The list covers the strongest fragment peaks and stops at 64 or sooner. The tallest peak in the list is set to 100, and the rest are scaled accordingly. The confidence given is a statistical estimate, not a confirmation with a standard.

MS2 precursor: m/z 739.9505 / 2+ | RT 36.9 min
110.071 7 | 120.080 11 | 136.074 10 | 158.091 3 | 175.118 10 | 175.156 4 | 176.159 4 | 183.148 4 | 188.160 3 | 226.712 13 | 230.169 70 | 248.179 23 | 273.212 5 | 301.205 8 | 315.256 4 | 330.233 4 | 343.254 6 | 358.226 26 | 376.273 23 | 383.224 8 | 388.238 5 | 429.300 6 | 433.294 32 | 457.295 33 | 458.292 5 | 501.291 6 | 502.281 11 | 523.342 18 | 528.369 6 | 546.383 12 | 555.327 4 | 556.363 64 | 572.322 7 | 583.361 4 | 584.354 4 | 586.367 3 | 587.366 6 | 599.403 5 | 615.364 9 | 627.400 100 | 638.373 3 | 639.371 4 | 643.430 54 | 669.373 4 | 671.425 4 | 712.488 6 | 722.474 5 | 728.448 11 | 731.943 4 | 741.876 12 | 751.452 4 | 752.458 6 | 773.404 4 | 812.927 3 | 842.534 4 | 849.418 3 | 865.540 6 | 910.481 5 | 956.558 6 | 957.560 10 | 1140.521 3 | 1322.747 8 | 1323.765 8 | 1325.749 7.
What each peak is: 376.273 y1; 523.342 y2; 638.373 y3; 751.452 y4; 301.205 b1; 388.238 b2; 502.281 b3; 615.364 b4; 728.448 b5; 956.558 b7; 273.212 a1; 587.366 a4; 120.080 immonium F; 230.169 cleaved tag
Peptide: [TMT6plex]-ASNILIDFK[TMT6plex], 0.90
Mods: a TMT 6/10/11-plex tag on the N-terminus and a TMT 6/10/11-plex tag on K9
Molecular formula: C63[13C]8H117N13[15N]2O18
Calculated monoisotopic mass: 1477.8910 Da
Explained intensity: 25%
Bonds covered: 8 of 8
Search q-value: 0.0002
Order not fixed by the main ion series: none

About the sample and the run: The sample is from Arabidopsis thaliana. Conditions of this sample: material: whole seedlings. The sample was digested using trypsin. Note that the data were acquired on Q Exactive with HCD fragmentation.